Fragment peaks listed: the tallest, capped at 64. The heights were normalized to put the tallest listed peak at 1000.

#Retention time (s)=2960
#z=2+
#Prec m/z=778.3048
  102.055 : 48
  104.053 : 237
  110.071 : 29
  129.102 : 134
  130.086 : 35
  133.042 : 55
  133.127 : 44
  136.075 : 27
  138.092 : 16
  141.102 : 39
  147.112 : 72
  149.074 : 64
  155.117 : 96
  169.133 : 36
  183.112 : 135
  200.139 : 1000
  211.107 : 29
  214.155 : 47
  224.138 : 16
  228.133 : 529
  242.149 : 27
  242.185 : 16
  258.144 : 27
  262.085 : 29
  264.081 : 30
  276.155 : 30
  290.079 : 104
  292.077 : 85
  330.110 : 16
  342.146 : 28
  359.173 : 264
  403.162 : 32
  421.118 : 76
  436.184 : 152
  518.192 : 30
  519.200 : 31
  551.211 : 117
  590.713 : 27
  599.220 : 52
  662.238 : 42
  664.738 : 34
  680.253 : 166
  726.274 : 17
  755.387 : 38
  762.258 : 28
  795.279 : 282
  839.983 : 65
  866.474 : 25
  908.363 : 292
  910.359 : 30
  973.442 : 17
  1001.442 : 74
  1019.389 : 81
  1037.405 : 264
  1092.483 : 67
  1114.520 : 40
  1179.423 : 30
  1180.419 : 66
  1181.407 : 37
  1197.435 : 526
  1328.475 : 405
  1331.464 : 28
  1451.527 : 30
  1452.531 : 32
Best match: NLMC[+57.0215]ELDEDC[+57.0215]EK - 99%
Modified residues: carbamidomethylation on C4 and carbamidomethylation on C10 | Bond coverage: 10 of 11 | Source protein: Serine/threonine-protein kinase greatwall (MASTL, Q96GX5) | Protein positions: 531-542 | Taxon: Homo sapiens | Precursor neutral mass: 1554.595 Da
Annotated peaks: imm E at 102.055 | imm M at 104.053 | y1-H2O at 129.102 | y1-NH3 at 130.086 | imm C(cam) at 133.042 | y1 at 147.112 | a2 at 200.139 | b2-NH3 at 211.107 | b2 at 228.133 | y2-H2O at 258.144 | internal C[+57.0215]E-CO at 262.085 | internal MC[+57.0215]-CO at 264.081 | y2 at 276.155 | internal C[+57.0215]E at 290.079 | internal MC[+57.0215] at 292.077 | b3-NH3 at 342.146 | b3 at 359.173 | internal C[+57.0215]EL at 403.162 | internal MC[+57.0215]E at 421.118 | y3 at 436.184 | internal C[+57.0215]ELD at 518.192 | b4 at 519.200 | y4 at 551.211 | y9-NH3²⁺ at 590.713 | y9²⁺ at 599.220 | y5-H2O at 662.238 | y10²⁺ at 664.738 | y5 at 680.253 | y6 at 795.279 | y7 at 908.363 | y8-H2O at 1019.389 | y8 at 1037.405 | y9-H2O at 1179.423 | y9-NH3 at 1180.419 | y9 at 1197.435 | y10 at 1328.475

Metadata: In terms of species, the sample is from Homo sapiens. The peptides come from proteins digested with trypsin. The method of fragmentation was HCD.